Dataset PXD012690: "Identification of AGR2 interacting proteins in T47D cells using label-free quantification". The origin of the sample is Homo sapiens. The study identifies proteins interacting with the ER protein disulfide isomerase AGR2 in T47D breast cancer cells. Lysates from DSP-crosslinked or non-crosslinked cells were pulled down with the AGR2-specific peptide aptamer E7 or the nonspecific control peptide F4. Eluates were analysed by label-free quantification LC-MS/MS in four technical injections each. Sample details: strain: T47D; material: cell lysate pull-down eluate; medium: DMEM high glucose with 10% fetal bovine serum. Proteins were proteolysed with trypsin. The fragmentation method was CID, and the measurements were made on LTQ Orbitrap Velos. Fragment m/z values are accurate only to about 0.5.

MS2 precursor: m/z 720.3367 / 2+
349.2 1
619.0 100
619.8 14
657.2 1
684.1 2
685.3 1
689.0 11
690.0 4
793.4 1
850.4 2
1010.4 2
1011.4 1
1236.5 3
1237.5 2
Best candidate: TTPEC(cam)GPTGYVEK with an M+1 precursor
Conf.: good, 85%
Other candidates: other - speculative, 15%
PTMs: carbamidomethylation on C5
Monoisotopic mass: 1437.6446 Da
Explained intensity: 72%
Bonds covered: 1 of 12
Measured neutral mass: 1438.659 Da (M+1 peak)
Order taken from the database: P3-K13
Marked peaks: 619.0 -> y11++, 1236.5 -> y11, 1237.5 -> y11 13C